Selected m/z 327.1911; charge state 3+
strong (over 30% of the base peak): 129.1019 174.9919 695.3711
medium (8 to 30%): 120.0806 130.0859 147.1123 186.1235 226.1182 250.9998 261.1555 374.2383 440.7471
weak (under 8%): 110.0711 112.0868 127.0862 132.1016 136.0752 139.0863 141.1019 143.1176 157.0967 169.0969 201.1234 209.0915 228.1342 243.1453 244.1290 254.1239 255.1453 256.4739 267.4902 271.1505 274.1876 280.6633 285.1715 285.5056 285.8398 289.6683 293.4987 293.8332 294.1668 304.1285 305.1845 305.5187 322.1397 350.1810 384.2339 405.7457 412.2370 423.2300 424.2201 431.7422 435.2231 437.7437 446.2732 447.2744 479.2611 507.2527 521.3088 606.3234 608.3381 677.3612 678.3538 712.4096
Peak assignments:
129.1019	a(2)
695.3711	y(6)
261.1555	y(2)
186.1235	int(GK)
440.7471	y(8)++
374.2383	y(3)
120.0806	F immonium
147.1123	y(1)
130.0859	y(1)-NH3
304.1285	int(SSF-H2O)
294.1668	y(8)+++
244.1290	y(2)-NH3
322.1397	int(SSF)
608.3381	y(5)
431.7422	y(8)-H2O++
435.2231	int(SSFI)
606.3234	b(6)
243.1453	y(2)-H2O
521.3088	y(4)
412.2370	y(7)++
228.1342	int(IN)
677.3612	y(6)-H2O
157.0967	b(2)
139.0863	b(2)-H2O
Likeliest peptide: VGKSSFINK
Confidence: 99%
Modified residues: none; Elemental formula: C44H74N12O13; Calculated mass: 978.5498 Da; Precursor mass error: +1.7 ppm; Explained intensity: 60%; Precursor neutral mass: 978.551 Da

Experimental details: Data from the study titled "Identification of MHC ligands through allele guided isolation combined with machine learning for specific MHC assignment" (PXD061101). Sample: Homo sapiens. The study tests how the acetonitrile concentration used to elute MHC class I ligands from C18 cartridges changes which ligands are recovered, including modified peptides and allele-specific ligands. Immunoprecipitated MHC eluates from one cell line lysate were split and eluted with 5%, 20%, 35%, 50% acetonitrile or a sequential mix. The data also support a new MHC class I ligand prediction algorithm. Sample conditions: strain: LP-1; material: cell line MHC class I immunopeptides; extract: 50% acetonitrile C18 elution. No protease digestion was performed before the peptides were measured. Precursors were fragmented using HCD; instrument: Q Exactive.